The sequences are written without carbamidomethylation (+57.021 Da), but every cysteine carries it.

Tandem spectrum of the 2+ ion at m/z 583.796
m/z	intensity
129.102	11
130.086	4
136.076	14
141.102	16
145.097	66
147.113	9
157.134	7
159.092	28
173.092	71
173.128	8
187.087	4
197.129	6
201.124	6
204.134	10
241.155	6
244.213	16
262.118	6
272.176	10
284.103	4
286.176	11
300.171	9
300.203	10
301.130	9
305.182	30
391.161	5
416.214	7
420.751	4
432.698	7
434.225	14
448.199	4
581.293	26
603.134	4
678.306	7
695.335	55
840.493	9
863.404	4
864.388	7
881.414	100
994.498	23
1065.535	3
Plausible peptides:
- TAIWNFETGK (99%)
Modified residues: none | Formula: C54H79N13O16 | From protein: WD domain containing protein (EHI_103410, A0A8U0WQ03) | Residues: 275-284
Interpreted peaks:
129.102	11	y1-H2O
130.086	4	y1-NH3
136.076	14	?
141.102	16	?
145.097	66	a2
147.113	9	y1
157.134	7	?
159.092	28	W immonium
173.092	71	b2
173.128	8	?
187.087	4	?
197.129	6	?
201.124	6	?
204.134	10	y2
241.155	6	?
244.213	16	?
262.118	6	internal-NF
272.176	10	internal-IW-CO
284.103	4	?
286.176	11	b3
300.171	9	internal-IW
300.203	10	?
301.130	9	internal-WN
305.182	30	y3
391.161	5	internal-NFE
416.214	7	y4-H2O
420.751	4	?
432.698	7	y7-NH3++
434.225	14	y4
448.199	4	internal-WNF
581.293	26	y5
603.134	4	?
678.306	7	y6-NH3
695.335	55	y6
840.493	9	?
863.404	4	y7-H2O
864.388	7	y7-NH3
881.414	100	y7
994.498	23	y8
1065.535	3	y9

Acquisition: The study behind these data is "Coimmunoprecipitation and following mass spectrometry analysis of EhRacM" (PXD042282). The biological source of the sample is Entamoeba histolytica HM-1:IMSS. Recorded for this sample: strain: HM-1:IMSS; material: trophozoites; genotype: empty vector (pEhEx-HA mock); treatment: DSP crosslinking; medium: BIS medium; extract: anti-HA co-immunoprecipitation eluate. Digestion: trypsin. Instrument for these spectra: Orbitrap Fusion Lumos.